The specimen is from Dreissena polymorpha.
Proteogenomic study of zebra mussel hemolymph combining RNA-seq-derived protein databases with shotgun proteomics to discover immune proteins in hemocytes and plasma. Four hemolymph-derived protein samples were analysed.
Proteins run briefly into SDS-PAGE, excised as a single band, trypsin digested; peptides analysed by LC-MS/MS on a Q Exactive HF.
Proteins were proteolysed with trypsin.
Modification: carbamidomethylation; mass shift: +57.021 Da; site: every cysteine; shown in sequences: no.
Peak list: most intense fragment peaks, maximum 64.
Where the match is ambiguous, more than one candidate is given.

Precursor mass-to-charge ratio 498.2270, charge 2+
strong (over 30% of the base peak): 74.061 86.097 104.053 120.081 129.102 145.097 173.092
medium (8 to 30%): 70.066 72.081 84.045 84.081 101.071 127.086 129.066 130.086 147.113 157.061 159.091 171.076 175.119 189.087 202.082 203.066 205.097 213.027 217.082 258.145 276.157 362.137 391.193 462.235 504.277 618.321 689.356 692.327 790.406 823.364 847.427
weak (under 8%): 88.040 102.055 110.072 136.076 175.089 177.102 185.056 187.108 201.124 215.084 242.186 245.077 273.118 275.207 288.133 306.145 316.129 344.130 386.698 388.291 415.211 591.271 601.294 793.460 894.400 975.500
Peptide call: TAMTEWEK (prob. 99%)
Mods: none
Formula: C43H66N10O15S
Calculated mass: 994.4430 Da
Error: -3.5 ppm
Bond coverage: 7 of 7
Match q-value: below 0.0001
From protein: Metalloendopeptidase (DPMN_132826, A0A9D4FVU7)
Position in protein: 155-162
Peaks accounted for: 74.061 is a1, 84.045 is imm E-H2O, 84.081 is imm K-NH3, 102.055 is imm E, 104.053 is imm M, 129.102 is y1-H2O, 130.086 is y1-NH3, 145.097 is a2, 147.113 is y1, 159.091 is imm W, 173.092 is b2, 258.145 is y2-H2O, 276.157 is y2, 344.130 is int MTE-H2O, 362.137 is int MTE, 462.235 is y3, 591.271 is y4, 692.327 is y5, 823.364 is y6, 894.400 is y7